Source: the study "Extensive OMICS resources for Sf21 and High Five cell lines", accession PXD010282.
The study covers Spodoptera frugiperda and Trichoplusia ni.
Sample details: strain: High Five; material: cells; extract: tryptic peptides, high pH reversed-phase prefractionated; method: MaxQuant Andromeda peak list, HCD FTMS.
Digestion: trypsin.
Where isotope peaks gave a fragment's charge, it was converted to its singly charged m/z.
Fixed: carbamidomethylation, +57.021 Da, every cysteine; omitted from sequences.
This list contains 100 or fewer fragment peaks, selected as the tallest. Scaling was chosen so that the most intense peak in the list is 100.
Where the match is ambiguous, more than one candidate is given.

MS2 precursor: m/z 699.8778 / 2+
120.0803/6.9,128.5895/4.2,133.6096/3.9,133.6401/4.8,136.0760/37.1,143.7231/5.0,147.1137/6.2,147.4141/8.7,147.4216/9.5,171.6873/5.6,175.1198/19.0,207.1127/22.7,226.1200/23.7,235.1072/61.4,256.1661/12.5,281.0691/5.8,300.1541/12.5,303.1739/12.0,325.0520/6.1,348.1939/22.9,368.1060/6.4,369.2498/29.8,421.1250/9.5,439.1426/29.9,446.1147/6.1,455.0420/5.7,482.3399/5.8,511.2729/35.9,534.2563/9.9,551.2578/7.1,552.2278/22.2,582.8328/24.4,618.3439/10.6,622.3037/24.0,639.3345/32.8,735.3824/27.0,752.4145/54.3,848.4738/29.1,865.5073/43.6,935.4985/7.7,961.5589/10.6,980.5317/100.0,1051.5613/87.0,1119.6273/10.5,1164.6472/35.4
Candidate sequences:
* YALADLLQHAQR (prob. 0.99)
Modified residues: none
Molecular formula: C62H99N19O18
Theoretical neutral mass: 1397.7415 Da
Cleavages seen: 10 of 11
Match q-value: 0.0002
Source protein: mitogen-activated protein kinase kinase kinase (LOC113497144, A0A7E5VVH1)
Species: Trichoplusia ni
Order taken from the database: H9-A10
Peak annotations: imm Y at 136.0760, y1 at 175.1198, a2 at 207.1127, b2 at 235.1072, internal ALA at 256.1661, internal LAD at 300.1541, y2 at 303.1739, b3 at 348.1939, y4 at 511.2729, b5 at 534.2563, y10(2+) at 582.8328, y11(2+) at 618.3439, y5-NH3 at 622.3037, y5 at 639.3345, y6-NH3 at 735.3824, y6 at 752.4145, y7-NH3 at 848.4738, y7 at 865.5073, y8 at 980.5317, y9 at 1051.5613, y10 at 1164.6472